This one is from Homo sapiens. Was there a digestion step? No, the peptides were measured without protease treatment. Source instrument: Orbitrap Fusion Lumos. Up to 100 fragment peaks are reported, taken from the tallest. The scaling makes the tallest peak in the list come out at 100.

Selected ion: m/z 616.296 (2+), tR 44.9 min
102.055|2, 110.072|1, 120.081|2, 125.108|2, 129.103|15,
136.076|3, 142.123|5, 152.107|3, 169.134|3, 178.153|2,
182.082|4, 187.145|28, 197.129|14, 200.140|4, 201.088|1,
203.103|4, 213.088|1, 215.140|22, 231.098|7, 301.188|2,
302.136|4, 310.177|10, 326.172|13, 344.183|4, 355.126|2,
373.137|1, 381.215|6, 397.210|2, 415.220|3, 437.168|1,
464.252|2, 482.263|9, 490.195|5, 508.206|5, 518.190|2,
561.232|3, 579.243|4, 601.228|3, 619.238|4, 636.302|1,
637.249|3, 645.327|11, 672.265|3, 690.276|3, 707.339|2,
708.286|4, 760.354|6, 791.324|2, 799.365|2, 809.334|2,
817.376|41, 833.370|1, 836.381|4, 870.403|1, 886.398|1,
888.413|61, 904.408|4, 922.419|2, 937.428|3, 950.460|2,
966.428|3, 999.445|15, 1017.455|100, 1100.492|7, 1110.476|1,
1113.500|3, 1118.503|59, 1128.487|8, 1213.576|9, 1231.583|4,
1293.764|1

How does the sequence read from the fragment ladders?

The precursor appears at m/z 616.296 with charge 2+; its neutral mass is 1230.577 Da.

The y series is read from the C-terminus and starts from water plus a proton (19.018):
y1 182.082: +163.064 = Y
y2 310.177: +128.095 = K
y3 381.215: +71.038 = A
y4 482.263: +101.048 = T
y5 645.327: +163.064 = Y
y6 760.354: +115.027 = D
y7 817.376: +57.022 = G
y8 888.413: +71.037 = A
y9 1017.455: +129.042 = E
y10 1118.503: +101.048 = T
Last y ion to MH+: 113.08 = L/I

b series | from N-terminus | start H+ (1.007):
b2 215.140: +214.133 = possibly L/I + T (order not shown)
b3 344.183: +129.043 = E
b4 415.220: +71.037 = A
b ion 922.419: +507.199 = unidentified residues
Delta (MH+ - H2O - last b): 291.16 = possibly K + Y (order not shown)

The matched peptide is LTEAGDYTAKY, calculated mass 1230.577 Da. Caveat: nothing in these steps tells L from I.

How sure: 0.99
Ion assignments: 102.06 = imm. E, 136.08 = imm. Y, 182.08 = y_1, 187.15 = a_2, 197.13 = b_2-H2O, 200.14 = int. AK, 201.09 = int. EA, 203.10 = int. TE-CO, 213.09 = int. TE-H2O, 215.14 = b_2, 231.10 = int. TE, 301.19 = int. TAK, 302.14 = int. TEA, 310.18 = y_2, 326.17 = b_3-H2O, 344.18 = b_3, 373.14 = int. EAGD, 381.22 = y_3, 397.21 = b_4-H2O, 415.22 = b_4, 437.17 = int. GDYT, 464.25 = y_4-H2O, 482.26 = y_4, 645.33 = y_5, 760.35 = y_6, 799.37 = y_7-H2O, 817.38 = y_7, 833.37 = b_8-H2O, 870.40 = y_8-H2O, 888.41 = y_8, 904.41 = b_9-H2O, 922.42 = b_9, 999.45 = y_9-H2O, 1017.46 = y_9, 1100.49 = y_10-H2O, 1118.50 = y_10, 1231.58 = p